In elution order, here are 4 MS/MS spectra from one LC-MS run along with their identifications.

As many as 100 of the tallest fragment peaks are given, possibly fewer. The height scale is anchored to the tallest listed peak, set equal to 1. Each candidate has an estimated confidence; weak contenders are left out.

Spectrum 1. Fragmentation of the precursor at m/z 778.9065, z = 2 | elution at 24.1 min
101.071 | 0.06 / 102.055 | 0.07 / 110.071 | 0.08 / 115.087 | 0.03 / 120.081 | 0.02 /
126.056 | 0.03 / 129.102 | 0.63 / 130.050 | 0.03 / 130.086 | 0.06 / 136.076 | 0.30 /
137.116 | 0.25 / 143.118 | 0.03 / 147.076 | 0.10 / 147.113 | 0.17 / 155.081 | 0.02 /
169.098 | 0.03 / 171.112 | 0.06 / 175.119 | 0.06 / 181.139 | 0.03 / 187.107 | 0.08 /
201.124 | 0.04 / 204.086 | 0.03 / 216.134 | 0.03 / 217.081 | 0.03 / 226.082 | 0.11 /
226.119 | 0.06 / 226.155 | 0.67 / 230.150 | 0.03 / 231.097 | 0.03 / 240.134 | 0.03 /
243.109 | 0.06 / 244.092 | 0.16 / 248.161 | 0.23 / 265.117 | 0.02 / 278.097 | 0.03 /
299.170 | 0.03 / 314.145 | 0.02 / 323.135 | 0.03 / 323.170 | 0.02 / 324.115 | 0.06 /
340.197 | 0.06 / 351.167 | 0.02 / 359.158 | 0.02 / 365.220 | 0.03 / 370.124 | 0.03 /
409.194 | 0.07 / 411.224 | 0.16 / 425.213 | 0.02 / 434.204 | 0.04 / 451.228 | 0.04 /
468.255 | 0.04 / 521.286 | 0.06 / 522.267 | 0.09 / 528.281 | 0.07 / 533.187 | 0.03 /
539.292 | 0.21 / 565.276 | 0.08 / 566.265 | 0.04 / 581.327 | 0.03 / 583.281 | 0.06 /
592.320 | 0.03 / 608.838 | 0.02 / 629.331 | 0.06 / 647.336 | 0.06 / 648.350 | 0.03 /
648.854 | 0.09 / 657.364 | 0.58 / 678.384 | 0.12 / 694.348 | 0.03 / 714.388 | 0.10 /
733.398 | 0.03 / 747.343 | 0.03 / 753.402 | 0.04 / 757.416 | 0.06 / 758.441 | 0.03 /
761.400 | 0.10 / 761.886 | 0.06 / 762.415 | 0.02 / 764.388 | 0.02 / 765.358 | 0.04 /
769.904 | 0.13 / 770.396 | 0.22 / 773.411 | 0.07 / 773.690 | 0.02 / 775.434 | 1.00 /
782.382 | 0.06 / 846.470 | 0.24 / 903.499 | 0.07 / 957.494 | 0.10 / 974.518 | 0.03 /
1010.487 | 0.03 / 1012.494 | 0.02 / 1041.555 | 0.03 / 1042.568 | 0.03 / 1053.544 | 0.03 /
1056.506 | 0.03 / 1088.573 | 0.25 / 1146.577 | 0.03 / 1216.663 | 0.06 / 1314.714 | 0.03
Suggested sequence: ENPKNQAPPGLYTK
Probability correct: 99%
Competing matches: -
Calculated mass: 1555.7995 Da; Precursor error: -0.6 ppm; Matched intensity: 76%
Identified fragments:
- y1, 147.113
- y2, 248.161
- y3, 411.224
- y5, 581.327
- y6, 678.384
- y7, 775.434
- y8, 846.470
- y9, 974.518
- y10, 1088.573
- y11, 1216.663
- y11++, 608.838
- y12++, 657.364
- y13++, 714.388
- b2, 244.092
- b5, 583.281
- b7, 782.382
- b11, 1146.577
- y1-H2O, 129.102
- y1-NH3, 130.086
- y2-H2O, 230.150
- y7-H2O, 757.416
- y9-NH3, 957.494
- y12-H2O++, 648.350
- y12-NH3++, 648.854
- b2-H2O, 226.082
- b3-H2O, 323.135
- b3-NH3, 324.115
- b4-H2O, 451.228
- b5-H2O, 565.276
- b5-NH3, 566.265
- b7-NH3, 765.358
- a1, 102.055
- p-H2O++, 769.904
- p-NH3++, 770.396
- GL-CO internal, 143.118
- PG internal, 155.081
- AP internal, 169.098
- GL internal, 171.112
- PK internal, 226.155
- NQ internal, 243.109
- YT internal, 265.117
- NQA internal, 314.145
- APPG internal, 323.170
- NPK internal, 340.197
- PPGL internal, 365.220
- PKNQ internal, 468.255
- PPGLY internal, 528.281
- PKNQA internal, 539.292
- PPGLYT internal, 629.331
- imm(Q), 101.071
- imm(Y), 136.076

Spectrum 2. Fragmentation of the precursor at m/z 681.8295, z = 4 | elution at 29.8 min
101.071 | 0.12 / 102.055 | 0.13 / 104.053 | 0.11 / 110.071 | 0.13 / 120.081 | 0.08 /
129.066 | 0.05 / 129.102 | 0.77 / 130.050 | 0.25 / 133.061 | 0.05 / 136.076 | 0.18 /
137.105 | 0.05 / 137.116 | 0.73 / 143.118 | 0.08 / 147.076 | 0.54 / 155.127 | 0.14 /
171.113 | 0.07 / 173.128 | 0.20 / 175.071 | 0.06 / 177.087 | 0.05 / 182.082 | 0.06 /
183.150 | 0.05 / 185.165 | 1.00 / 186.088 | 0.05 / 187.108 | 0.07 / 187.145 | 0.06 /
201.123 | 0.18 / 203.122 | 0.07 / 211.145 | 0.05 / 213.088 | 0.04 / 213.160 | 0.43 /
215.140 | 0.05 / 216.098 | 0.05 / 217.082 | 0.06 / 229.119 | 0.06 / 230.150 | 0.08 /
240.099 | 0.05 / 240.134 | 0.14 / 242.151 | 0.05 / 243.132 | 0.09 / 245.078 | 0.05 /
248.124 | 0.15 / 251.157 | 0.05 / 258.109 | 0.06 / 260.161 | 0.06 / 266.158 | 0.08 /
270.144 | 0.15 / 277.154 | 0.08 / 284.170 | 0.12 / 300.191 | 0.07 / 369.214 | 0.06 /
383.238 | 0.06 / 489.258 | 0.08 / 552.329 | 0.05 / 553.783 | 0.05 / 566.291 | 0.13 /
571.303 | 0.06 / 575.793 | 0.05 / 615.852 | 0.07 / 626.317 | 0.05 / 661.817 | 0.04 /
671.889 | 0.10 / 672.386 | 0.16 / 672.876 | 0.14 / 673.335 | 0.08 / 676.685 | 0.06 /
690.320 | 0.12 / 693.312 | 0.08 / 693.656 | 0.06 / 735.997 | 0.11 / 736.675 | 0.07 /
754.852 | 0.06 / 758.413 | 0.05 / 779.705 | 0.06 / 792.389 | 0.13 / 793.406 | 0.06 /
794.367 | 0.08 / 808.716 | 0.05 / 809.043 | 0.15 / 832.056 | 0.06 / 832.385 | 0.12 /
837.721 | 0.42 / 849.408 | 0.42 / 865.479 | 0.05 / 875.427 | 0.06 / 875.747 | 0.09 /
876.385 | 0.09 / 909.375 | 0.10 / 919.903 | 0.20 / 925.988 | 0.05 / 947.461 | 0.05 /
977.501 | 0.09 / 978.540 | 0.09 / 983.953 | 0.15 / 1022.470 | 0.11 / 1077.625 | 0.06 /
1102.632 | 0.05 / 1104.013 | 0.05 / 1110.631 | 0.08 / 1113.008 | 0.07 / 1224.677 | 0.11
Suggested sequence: VLSSIEQKSNEEGSEEKGPEVREY via the M+1 peak
Probability correct: 90%
Competing matches: -
Calculated mass: 2722.2933 Da; Matched intensity: 36%
Identified fragments:
- y1, 182.082
- y4, 566.291
- y6, 792.389
- y7, 849.408
- y8, 977.501
- y8++, 489.258
- y9++, 553.783
- y11++, 661.817
- y12++, 690.320
- y13++, 754.852
- y15++, 876.385
- y16++, 919.903
- y17++, 983.953
- y20+++, 779.705
- y21+++, 808.716
- y22+++, 837.721
- y23+++, 875.427
- b2, 213.160
- b3, 300.191
- y7-NH3, 832.385
- b4-H2O, 369.214
- a2, 185.165
- imm(Q), 101.071
- imm(E), 102.055
- imm(Y), 136.076
- y21+++ M+1, 809.043

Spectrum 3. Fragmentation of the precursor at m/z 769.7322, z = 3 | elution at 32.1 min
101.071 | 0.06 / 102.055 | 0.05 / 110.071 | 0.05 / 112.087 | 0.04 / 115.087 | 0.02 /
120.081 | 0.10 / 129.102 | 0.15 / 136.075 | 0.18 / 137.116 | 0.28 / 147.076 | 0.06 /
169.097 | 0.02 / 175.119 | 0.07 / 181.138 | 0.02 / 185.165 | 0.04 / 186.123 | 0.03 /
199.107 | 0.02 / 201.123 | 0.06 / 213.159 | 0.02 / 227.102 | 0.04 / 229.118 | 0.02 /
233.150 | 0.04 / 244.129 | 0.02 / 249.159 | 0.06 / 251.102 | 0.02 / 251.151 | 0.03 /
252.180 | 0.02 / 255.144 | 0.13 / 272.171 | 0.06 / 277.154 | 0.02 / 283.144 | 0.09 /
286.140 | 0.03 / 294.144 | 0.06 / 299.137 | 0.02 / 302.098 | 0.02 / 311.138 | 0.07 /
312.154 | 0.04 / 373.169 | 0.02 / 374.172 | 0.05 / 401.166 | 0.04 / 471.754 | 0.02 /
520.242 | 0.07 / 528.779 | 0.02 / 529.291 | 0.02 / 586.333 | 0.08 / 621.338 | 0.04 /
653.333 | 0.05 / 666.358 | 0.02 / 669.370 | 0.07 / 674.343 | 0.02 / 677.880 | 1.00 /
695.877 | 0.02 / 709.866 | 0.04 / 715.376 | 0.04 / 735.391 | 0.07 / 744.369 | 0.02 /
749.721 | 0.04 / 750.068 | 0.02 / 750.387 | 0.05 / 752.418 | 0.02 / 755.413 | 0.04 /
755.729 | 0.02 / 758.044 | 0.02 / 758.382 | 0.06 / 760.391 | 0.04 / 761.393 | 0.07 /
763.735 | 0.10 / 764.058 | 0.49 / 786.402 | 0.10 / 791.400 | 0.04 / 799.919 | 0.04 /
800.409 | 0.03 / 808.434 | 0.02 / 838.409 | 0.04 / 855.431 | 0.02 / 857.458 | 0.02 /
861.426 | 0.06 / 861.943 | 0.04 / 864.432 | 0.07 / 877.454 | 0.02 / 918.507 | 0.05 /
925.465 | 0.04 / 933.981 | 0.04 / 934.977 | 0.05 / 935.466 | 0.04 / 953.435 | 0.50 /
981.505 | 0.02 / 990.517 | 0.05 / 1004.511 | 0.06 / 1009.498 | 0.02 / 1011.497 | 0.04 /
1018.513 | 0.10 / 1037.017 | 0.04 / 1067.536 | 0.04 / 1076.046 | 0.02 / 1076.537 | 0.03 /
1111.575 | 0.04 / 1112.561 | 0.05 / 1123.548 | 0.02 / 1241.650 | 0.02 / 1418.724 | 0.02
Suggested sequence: FYLREEDIGKNRAEVSQPR
Probability correct: 99%
Competing matches: -
Calculated mass: 2306.1767 Da; Precursor error: -0.9 ppm; Matched intensity: 65%
Identified fragments:
- y1, 175.119
- y2, 272.171
- y5, 586.333
- y6, 715.376
- y7, 786.402
- y8++, 471.754
- y9++, 528.779
- y11, 1241.650
- y11++, 621.338
- y12++, 677.880
- y13++, 735.391
- y14++, 799.919
- y15++, 864.432
- y17+++, 666.358
- b2, 311.138
- b6, 838.409
- b7, 953.435
- b9, 1123.548
- b12++, 761.393
- b14++, 861.426
- b17++, 1018.513
- y2-NH3, 255.144
- y12-NH3++, 669.370
- y14-NH3++, 791.400
- y15-H2O++, 855.431
- y16-NH3++, 933.981
- y17-NH3++, 990.517
- b11-H2O++, 674.343
- b17-H2O++, 1009.498
- a2, 283.144
- p-H2O+++, 763.735
- p-NH3+++, 764.058
- GK internal, 186.123
- DI-CO internal, 201.123
- DI internal, 229.118
- YL-CO internal, 249.159
- YL internal, 277.154
- DIG internal, 286.140
- imm(Q), 101.071
- imm(E), 102.055
- imm(R-NH3), 112.087
- imm(F), 120.081
- imm(Y), 136.075

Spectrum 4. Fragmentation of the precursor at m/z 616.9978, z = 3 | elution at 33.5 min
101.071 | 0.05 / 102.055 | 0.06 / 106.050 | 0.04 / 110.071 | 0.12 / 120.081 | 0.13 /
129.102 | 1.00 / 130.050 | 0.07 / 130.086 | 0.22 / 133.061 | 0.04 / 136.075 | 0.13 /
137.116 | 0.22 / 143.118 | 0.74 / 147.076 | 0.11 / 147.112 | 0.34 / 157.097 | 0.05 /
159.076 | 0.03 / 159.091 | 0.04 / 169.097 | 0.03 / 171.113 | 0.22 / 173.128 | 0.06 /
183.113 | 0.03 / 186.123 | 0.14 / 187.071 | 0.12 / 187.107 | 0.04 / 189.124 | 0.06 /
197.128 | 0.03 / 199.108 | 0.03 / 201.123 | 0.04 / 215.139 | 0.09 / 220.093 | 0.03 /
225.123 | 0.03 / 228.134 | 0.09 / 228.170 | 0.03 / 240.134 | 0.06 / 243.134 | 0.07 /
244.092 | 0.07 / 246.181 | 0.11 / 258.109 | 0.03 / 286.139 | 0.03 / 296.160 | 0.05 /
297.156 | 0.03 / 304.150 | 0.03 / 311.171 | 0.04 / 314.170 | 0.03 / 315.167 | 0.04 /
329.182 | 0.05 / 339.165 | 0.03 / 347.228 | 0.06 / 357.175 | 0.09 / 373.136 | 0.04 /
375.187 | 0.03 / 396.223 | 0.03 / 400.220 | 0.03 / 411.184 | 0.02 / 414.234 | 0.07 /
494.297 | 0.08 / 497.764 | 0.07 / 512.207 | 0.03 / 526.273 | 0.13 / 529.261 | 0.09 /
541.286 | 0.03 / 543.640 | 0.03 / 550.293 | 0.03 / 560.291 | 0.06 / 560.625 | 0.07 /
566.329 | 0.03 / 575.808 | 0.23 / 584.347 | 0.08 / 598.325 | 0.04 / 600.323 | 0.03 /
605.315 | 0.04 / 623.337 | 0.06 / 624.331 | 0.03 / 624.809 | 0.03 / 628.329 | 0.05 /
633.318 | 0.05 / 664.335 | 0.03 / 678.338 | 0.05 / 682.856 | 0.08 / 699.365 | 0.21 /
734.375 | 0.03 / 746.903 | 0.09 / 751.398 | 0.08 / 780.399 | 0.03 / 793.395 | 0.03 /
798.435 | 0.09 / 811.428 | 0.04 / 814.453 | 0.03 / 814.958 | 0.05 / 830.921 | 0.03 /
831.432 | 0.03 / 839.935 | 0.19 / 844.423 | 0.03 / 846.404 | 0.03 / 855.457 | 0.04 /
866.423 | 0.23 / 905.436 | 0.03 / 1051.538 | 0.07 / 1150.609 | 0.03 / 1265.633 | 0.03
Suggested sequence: GLGEKVDVGKDQEFTVK
Probability correct: 90%
Competing matches: -
Calculated mass: 1847.9629 Da; Precursor error: +4.7 ppm; Matched intensity: 74%
Identified fragments:
- y1, 147.112
- y2, 246.181
- y3, 347.228
- y4, 494.297
- y5, 623.337
- y6, 751.398
- y7, 866.423
- y8++, 497.764
- y9, 1051.538
- y9++, 526.273
- y10, 1150.609
- y10++, 575.808
- y11, 1265.633
- y11++, 633.318
- y12++, 682.856
- y13++, 746.903
- y14++, 811.428
- y14+++, 541.286
- y15++, 839.935
- y15+++, 560.291
- b2, 171.113
- b3, 228.134
- b4, 357.175
- b7, 699.365
- b8, 798.435
- b9, 855.457
- b13++, 678.338
- y1-H2O, 129.102
- y1-NH3, 130.086
- y2-H2O, 228.170
- y6-NH3, 734.375
- y11-NH3++, 624.809
- y15-H2O++, 830.921
- b4-H2O, 339.165
- b6-H2O, 566.329
- b12-NH3++, 605.315
- b15-H2O++, 793.395
- a2, 143.118
- a4, 329.182
- VG internal, 157.097
- GE-CO internal, 159.076
- TV-CO internal, 173.128
- TV-H2O internal, 183.113
- GK internal, 186.123
- GE internal, 187.071
- TV internal, 201.123
- DQ internal, 244.092
- QE internal, 258.109
- GEK-H2O internal, 297.156
- VDV internal, 314.170
- GEK internal, 315.167
- DQE internal, 373.136
- DVGK internal, 400.220
- GEKV internal, 414.234
- imm(Q), 101.071
- imm(E), 102.055
- imm(F), 120.081
- y15+++ M+1, 560.625

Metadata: The biological material was derived from Homo sapiens. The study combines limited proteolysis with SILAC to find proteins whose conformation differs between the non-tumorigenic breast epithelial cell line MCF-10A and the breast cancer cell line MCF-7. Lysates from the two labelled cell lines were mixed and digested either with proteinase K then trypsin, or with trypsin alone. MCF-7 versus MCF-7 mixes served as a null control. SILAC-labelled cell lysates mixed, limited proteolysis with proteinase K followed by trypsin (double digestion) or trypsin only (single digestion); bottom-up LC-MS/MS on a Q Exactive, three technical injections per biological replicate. Sample details: material: cell lysate; method: SILAC, Q Exactive; silac pair: MCF-10A vs MCF-7. The experiment used HCD for fragmentation.